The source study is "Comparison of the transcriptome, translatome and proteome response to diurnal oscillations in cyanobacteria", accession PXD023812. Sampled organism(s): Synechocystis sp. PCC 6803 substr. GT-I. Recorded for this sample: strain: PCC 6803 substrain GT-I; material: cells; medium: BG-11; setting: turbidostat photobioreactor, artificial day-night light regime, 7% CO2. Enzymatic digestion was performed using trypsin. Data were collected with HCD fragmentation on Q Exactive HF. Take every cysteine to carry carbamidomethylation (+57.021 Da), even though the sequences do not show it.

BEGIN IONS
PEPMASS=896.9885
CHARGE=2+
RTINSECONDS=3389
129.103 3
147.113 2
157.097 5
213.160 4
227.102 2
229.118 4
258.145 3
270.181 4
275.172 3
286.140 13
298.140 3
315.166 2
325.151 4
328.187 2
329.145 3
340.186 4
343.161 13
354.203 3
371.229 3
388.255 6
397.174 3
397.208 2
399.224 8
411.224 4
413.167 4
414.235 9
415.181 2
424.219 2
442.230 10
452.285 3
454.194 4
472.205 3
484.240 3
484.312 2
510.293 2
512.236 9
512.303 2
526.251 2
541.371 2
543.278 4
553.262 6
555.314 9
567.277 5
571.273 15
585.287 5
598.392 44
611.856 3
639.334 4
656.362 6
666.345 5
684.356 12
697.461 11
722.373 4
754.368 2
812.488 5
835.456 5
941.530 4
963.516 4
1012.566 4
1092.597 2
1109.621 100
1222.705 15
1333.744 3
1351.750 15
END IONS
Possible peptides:
1. GDLGVELPAEDVPILQK (0.99)
Elemental formula: C80H133N19O27
Calculated monoisotopic mass: 1791.9618 Da
Share of listed intensity explained: 85%
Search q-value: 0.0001
From protein: Pyruvate kinase 2 (pyk2, P73534)
Residues: 252-268
Taxon: Synechocystis sp.
Observed mass: 1791.962 Da
Marked peaks:
* 147.113 = y1
* 275.172 = y2
* 388.255 = y3
* 598.392 = y5
* 697.461 = y6
* 812.488 = y7
* 941.530 = y8
* 1012.566 = y9
* 1109.621 = y10
* 555.314 = y10++
* 1222.705 = y11
* 611.856 = y11++
* 1351.750 = y12
* 286.140 = b3
* 343.161 = b4
* 442.230 = b5
* 571.273 = b6
* 684.356 = b7
* 129.103 = y1-H2O
* 371.229 = y3-NH3
* 484.312 = y4-NH3
* 1092.597 = y10-NH3
* 1333.744 = y12-H2O
* 325.151 = b4-H2O
* 424.219 = b5-H2O
* 553.262 = b6-H2O
* 666.345 = b7-H2O
* 258.145 = a3
* 315.166 = a4
* 414.235 = a5
* 543.278 = a6
* 656.362 = a7
* 157.097 = GV internal
* 229.118 = DL internal
* 270.181 = LGV internal
* 298.140 = PAE internal
* 340.186 = ELP internal
* 399.224 = LGVE internal
* 411.224 = ELPA internal
* 413.167 = PAED internal
* 415.181 = AEDV internal
* 452.285 = PILQ internal
* 512.236 = PAEDV internal